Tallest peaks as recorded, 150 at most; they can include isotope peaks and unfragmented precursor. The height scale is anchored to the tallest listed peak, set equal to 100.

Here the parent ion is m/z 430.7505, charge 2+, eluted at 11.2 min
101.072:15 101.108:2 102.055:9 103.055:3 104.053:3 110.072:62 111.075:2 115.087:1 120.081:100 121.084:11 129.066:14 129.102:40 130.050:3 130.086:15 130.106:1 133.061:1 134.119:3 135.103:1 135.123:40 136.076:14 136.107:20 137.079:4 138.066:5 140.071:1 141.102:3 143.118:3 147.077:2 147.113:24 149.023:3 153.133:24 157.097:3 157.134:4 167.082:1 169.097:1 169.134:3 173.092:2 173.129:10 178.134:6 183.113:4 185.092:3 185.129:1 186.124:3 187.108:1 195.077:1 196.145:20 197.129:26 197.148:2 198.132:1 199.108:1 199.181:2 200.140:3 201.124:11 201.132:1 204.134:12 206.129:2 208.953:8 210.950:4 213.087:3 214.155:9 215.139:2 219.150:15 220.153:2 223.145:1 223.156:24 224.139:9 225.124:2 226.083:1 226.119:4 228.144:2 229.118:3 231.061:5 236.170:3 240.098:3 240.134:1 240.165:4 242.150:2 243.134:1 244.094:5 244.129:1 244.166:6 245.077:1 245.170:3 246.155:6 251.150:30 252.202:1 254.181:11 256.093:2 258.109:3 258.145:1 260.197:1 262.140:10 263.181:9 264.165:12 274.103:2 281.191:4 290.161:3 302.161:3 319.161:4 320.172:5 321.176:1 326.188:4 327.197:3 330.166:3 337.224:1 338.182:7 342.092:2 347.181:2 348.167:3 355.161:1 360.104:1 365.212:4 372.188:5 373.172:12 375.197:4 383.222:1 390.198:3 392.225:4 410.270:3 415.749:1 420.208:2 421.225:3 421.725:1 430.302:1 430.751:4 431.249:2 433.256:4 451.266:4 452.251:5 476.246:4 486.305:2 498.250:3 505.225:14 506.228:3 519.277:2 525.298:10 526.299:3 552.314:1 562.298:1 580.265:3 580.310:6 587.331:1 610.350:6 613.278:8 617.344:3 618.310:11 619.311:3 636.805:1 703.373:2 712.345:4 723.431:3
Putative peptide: HLSLEQK[Label:13C(6)] (near certain, 99%)
Elemental formula: C31[13C]6H63N11O12; Calculated mass: 859.4859 Da; Precursor error: +0.6 ppm; Share of listed intensity explained: 31%; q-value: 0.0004; Protein's organism: Mus musculus; Neutral mass: 859.486 Da; Order taken from the database: none
Assigned peaks: immonium Q (101.07) | immonium E (102.06) | immonium H (110.07) | immonium H isotope (111.08) | y1-H2O (135.12) | y1-NH3 (136.11) | y1 (153.13) | a2 (223.16) | b2 (251.15) | y2-H2O (263.18) | y2-NH3 (264.17) | y2 (281.19) | b3-H2O (320.17) | b3-H2O isotope (321.18) | SLE internal (330.17) | b3 (338.18) | y3-H2O (392.23) | prec(2+) (430.75) | prec(2+) isotope (431.25) | b4-H2O (433.26) | b4 (451.27) | a5 (552.31) | b5-H2O (562.30) | b5 (580.31) | y5 (610.35) | y6 (723.43)

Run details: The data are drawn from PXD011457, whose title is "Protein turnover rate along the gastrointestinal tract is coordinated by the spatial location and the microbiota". The sample originates from Mus musculus. The sample: treatment: germ-free. Protease: trypsin. Tandem mass spectra were obtained by HCD.